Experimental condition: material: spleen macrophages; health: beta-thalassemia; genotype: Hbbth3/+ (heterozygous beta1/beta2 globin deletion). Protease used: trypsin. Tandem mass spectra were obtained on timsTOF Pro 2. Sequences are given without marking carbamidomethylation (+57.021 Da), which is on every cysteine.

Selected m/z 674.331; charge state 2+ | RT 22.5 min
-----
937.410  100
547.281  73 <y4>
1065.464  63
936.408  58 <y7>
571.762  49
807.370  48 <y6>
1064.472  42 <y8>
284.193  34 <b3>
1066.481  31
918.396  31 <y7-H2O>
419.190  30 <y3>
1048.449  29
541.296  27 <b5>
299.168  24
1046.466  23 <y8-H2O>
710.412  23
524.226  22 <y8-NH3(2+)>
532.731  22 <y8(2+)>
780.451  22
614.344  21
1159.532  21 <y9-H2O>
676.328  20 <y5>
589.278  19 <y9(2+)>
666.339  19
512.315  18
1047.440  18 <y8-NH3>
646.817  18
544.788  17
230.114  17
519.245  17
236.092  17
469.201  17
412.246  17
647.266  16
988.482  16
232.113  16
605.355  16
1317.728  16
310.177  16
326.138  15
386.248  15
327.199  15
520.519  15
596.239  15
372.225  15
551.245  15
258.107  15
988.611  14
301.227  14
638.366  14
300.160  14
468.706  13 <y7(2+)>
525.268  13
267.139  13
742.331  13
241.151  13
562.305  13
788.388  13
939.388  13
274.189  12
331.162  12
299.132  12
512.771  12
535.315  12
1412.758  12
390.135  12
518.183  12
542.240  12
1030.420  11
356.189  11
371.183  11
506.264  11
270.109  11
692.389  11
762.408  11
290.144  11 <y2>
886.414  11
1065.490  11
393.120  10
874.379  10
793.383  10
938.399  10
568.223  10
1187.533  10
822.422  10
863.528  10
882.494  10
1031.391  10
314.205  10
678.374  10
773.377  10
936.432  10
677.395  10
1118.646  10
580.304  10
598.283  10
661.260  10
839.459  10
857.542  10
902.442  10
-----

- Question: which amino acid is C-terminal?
  R = arginine.

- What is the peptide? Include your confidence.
  * GLIQEMEKEDR, firm